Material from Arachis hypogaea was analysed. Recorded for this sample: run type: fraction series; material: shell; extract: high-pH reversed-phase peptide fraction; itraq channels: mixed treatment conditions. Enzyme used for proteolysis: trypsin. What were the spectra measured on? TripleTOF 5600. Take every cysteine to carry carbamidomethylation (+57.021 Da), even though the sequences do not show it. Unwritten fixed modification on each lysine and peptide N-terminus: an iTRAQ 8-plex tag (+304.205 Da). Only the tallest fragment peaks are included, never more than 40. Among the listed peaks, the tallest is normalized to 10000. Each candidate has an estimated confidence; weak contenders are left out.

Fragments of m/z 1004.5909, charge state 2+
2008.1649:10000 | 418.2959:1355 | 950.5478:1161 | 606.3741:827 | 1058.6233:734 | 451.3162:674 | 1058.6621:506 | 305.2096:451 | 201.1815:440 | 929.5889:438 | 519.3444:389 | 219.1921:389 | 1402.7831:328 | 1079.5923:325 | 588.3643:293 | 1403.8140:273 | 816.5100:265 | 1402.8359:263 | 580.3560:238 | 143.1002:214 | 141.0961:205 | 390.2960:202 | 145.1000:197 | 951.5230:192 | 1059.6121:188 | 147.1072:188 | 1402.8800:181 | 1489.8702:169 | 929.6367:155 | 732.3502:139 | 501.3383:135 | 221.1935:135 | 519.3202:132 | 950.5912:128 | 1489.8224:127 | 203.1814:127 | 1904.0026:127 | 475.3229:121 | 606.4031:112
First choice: ITSPLLEPSSVEK
Confidence in the match: 99%
Close rivals: -
Mods: only the fixed ones
Formula: C76[13C]14H154N20[15N]2O28
Monoisotopic mass: 2007.1713 Da
Matched intensity: 80%
Backbone bonds with an ion: 8 of 12
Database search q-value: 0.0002
Neutral mass: 2007.167 Da
Residues the ladder does not order: P4-L5, P8-V11
Fragment assignments:
| m/z | ion |
|---|---|
| 2008.1649 | precursor |
| 418.2959 | b1 |
| 950.5478 | y6 |
| 606.3741 | b3 |
| 1058.6233 | b7 |
| 451.3162 | y1 |
| 305.2096 | intact tag |
| 929.5889 | b6 |
| 519.3444 | b2 |
| 1402.7831 | y10 |
| 1079.5923 | y7 |
| 588.3643 | b3-H2O |
| 816.5100 | b5 |
| 580.3560 | y2 |
| 390.2960 | a1 |
| 501.3383 | b2-H2O |
| 1489.8224 | y11 |